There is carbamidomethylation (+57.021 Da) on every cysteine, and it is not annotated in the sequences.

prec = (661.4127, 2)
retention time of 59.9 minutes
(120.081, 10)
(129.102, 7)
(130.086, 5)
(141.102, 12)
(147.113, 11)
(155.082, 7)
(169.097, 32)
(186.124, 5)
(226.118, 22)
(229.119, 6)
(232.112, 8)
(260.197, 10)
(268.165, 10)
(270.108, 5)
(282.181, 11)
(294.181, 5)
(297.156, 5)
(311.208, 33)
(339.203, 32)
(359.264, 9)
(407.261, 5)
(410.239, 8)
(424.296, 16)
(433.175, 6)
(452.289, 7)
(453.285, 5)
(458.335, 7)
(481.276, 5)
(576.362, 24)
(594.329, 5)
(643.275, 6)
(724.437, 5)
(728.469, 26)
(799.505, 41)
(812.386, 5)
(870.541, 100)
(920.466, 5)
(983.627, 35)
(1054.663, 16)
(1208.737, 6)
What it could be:
1. IGPAIAAGNVVVLK (0.99)
Monoisotopic mass: 1320.8129 Da
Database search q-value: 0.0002
Measured neutral mass: 1320.811 Da
Peak labels: y1-H2O = 129.102 | y1-NH3 = 130.086 | internal-PA-CO = 141.102 | y1 = 147.113 | internal-GP = 155.082 | internal-PA = 169.097 | internal-GPA = 226.118 | y2 = 260.197 | b3 = 268.165 | internal-PAI = 282.181 | a4 = 311.208 | b4 = 339.203 | y3 = 359.264 | b5 = 452.289 | y4 = 458.335 | internal-PAIAAG = 481.276 | y12²⁺ = 576.362 | y7 = 728.469 | y8 = 799.505 | y9 = 870.541 | y10 = 983.627 | y11 = 1054.663 | y13 = 1208.737

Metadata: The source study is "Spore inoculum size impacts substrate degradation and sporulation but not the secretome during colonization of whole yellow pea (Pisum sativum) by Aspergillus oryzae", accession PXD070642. Organisms in this study: Lathyrus oleraceus and Aspergillus oryzae RIB40. The study asks how spore inoculum size affects solid-state fermentation of whole yellow pea by Aspergillus oryzae, grown for 7 days. Aqueous extracts of colonized peas from different inoculum sizes were compared by secretome proteomics, alongside enzyme assays, colonization, biomass loss and sporulation. Proteolytic enzyme: trypsin. For these measurements the instrument was Orbitrap Exploris 480.